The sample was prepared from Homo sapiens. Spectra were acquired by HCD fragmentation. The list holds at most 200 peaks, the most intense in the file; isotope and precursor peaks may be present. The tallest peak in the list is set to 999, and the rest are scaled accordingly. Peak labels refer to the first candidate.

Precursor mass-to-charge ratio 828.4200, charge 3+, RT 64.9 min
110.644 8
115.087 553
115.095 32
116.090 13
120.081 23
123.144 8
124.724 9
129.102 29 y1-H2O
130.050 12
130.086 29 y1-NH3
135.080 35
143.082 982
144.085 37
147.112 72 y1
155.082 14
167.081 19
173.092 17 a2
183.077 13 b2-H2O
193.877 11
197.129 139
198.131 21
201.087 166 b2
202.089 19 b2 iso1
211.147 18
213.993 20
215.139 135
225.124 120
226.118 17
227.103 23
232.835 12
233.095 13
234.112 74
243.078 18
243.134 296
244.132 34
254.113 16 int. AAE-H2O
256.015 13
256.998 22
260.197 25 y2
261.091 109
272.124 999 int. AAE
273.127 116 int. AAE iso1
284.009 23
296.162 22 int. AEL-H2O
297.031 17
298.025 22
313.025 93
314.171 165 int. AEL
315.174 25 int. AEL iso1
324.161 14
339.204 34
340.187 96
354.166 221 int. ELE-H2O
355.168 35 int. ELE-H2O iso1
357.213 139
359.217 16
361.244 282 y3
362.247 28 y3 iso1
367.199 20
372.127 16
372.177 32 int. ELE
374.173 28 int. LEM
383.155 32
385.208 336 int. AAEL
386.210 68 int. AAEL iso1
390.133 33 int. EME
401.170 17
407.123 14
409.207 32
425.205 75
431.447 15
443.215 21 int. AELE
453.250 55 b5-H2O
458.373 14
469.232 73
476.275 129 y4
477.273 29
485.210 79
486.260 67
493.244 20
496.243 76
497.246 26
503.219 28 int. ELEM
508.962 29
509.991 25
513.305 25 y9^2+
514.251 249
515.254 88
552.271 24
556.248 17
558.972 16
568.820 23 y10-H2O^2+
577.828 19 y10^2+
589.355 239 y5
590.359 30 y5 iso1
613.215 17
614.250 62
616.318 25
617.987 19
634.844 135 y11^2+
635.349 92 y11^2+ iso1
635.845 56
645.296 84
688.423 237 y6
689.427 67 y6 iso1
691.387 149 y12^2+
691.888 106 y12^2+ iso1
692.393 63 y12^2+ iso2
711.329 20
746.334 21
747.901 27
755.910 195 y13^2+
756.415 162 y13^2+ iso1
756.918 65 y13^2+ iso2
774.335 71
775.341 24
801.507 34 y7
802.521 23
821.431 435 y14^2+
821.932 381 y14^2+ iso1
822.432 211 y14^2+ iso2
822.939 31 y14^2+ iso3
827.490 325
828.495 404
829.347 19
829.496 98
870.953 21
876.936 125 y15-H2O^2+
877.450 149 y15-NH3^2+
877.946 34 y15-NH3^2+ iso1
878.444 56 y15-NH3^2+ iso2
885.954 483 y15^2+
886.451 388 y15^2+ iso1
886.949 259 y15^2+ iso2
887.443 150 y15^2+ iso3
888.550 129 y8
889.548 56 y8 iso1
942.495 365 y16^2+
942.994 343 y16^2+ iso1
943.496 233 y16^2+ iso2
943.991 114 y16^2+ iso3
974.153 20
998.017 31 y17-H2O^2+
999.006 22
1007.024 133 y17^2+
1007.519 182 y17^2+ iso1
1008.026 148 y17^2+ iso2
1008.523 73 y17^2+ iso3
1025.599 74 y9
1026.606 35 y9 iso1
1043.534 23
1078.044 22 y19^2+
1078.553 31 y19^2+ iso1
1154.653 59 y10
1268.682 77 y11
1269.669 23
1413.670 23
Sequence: (+42.01)-ASKAAELEMELNEHSLVIDTLK - 0.60 or ASK(+42.01)AAELEMELNEHSLVIDTLK - 0.30
Positional isomers that this scan does not fully resolve.
Protein match: Prefoldin subunit 2 (PFDN2, Q9UHV9)
Measured neutral mass: 2482.238 Da